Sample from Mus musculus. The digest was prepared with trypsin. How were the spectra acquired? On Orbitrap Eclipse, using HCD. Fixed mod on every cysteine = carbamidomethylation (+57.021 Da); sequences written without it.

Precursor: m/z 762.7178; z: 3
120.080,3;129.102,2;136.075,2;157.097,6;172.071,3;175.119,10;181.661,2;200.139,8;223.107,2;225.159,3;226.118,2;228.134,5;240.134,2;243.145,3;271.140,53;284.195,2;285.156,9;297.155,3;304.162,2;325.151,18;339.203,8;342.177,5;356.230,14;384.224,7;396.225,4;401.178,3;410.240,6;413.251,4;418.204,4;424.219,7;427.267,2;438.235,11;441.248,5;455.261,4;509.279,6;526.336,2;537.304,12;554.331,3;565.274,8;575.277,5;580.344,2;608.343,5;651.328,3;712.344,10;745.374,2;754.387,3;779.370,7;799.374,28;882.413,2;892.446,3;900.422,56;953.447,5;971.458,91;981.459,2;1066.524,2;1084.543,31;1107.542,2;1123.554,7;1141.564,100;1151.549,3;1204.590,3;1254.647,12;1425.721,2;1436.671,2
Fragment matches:
175.119,y1
575.277,y5
779.370,y7
892.446,y8
1107.542,y11
1204.590,y12
651.328,y13²⁺
1066.524,y21²⁺
120.080,F immonium
136.075,Y immonium
Best hit: GPLELSPAYGPPGSALGFPESSR
Confidence in the match: 0.90
Elemental formula: C103H156N26O33; Monoisotopic mass: 2285.1328 Da; Precursor mass error: -0.5 ppm; Matched intensity: 6%; Source protein: Protein transport protein Sec16A (Sec16a, E9QAT4); Taxon: Mus musculus; Residues whose order the peaks leave open: G1-P2, L3-G10, G13-A15, G17-F18, P19-S22
Looks chimeric with: VGNLGLATSFFNER, charge 2, m/z 762.89; its peaks: b2 157.097, b3 271.140, y2 304.162, b4 384.224, y3 418.204, b5 441.248, b6 554.331, y4 565.274, y5 712.344, y6 799.374, y7 900.422, y8 971.458, y9 1084.543, y10 1141.564, y11 1254.647